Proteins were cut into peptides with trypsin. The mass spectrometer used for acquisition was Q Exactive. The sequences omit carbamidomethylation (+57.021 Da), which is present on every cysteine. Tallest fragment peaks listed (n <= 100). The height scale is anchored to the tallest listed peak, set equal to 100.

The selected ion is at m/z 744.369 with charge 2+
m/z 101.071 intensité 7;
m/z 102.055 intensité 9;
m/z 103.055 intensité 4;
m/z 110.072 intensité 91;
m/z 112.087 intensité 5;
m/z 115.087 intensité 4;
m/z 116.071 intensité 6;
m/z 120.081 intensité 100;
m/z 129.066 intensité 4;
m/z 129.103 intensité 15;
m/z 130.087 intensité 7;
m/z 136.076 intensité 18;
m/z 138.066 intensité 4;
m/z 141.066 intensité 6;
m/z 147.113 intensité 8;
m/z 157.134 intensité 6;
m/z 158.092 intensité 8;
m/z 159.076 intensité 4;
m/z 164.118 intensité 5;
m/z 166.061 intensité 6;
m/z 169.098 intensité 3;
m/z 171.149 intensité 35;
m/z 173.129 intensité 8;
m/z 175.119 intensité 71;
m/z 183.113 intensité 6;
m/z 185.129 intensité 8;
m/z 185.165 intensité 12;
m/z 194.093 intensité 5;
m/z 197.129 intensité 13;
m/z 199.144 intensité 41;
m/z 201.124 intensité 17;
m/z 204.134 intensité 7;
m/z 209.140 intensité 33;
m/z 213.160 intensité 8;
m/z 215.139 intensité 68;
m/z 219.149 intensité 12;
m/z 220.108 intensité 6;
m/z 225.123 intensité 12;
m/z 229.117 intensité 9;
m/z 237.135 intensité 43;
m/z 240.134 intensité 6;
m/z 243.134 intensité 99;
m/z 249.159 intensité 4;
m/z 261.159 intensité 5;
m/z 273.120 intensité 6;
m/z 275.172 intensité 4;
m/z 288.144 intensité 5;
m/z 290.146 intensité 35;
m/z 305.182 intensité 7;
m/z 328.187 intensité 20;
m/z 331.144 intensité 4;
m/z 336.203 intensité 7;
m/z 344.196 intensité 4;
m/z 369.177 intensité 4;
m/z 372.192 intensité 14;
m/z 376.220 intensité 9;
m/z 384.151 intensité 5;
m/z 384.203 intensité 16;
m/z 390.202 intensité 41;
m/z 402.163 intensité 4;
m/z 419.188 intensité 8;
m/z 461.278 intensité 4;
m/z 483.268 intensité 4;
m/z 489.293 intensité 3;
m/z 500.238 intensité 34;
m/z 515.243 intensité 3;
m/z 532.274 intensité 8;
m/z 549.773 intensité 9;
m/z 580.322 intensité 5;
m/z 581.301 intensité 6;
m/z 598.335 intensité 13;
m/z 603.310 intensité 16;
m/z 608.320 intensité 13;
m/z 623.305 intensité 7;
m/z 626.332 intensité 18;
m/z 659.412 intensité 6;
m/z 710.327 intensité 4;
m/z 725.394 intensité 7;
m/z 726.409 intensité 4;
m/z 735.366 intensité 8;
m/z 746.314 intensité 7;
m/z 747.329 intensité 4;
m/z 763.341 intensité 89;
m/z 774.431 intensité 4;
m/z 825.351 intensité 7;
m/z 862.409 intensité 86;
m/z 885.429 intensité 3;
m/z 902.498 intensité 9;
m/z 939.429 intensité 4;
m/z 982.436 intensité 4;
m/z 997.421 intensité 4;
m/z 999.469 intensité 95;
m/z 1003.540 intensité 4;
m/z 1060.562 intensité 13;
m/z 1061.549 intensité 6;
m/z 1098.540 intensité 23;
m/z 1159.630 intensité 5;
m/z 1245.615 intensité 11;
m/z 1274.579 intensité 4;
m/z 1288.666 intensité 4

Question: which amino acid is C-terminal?
Residue: arginine (R).

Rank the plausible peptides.
ELFVHVCALEDR
Probability correct: 99%
Runners-up: none close

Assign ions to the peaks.
* 102.06 = a_1
* 110.07 = immonium H
* 112.09 = immonium R-NH3
* 120.08 = immonium F
* 157.13 = int AL-CO
* 158.09 = y_1-NH3
* 175.12 = y_1
* 185.13 = int AL
* 209.14 = int VH-CO
* 215.14 = a_2
* 225.12 = b_2-H2O
* 237.14 = int VH
* 243.13 = b_2
* 261.16 = int LF
* 273.12 = y_2-NH3
* 290.15 = y_2
* 331.14 = int VCA
* 336.20 = int VHV
* 372.19 = b_3-H2O
* 384.20 = int FVH
* 390.20 = b_3
* 402.16 = y_3-NH3
* 419.19 = y_3
* 483.27 = int FVHV
* 500.24 = y_8 2+
* 515.24 = y_4-NH3
* 532.27 = y_4
* 549.77 = y_9 2+
* 598.34 = a_5
* 603.31 = y_5
* 608.32 = b_5-H2O
* 623.31 = y_10 2+
* 626.33 = b_5
* 725.39 = b_6
* 735.37 = prec-H2O 2+
* 746.31 = y_6-NH3
* 763.34 = y_6
* 862.41 = y_7
* 885.43 = b_7
* 982.44 = y_8-NH3
* 999.47 = y_8
* 1098.54 = y_9
* 1245.62 = y_10

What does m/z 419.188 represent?
m/z 419.188 corresponds to y_3, i.e. the last 3 residues (EDR), charge 1+.